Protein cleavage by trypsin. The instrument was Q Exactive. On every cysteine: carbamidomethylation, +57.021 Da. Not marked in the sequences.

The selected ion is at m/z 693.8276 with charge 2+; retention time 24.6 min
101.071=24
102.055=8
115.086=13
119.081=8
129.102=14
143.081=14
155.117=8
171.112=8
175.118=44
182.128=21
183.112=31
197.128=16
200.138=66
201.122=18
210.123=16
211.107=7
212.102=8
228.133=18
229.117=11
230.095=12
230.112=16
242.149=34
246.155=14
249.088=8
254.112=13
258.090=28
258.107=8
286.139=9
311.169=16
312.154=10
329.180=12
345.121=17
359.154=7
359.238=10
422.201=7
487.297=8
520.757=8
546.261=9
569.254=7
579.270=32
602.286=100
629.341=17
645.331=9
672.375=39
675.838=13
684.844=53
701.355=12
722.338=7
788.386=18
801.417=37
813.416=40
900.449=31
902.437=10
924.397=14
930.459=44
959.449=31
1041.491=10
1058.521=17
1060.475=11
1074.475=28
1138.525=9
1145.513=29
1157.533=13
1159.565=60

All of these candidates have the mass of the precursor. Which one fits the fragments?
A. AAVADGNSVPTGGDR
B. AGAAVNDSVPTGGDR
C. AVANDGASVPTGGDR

Best fit: A
b and y ion matches: 9 for A, 4 for B and 7 for C.

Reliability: probable, 90%
Competing matches: VEPCSPAVNQER picked at isotope +1 [outside chance, 5%]
Ions assigned (top candidate): 175.118 -> y1+, 602.286 -> y6+, 701.355 -> y7+, 788.386 -> y8+, 959.449 -> y10+, 1074.475 -> y11+, 1145.513 -> y12+, 143.081 -> b2+, 242.149 -> b3+, 115.086 -> a2+, 286.139 -> int. VAD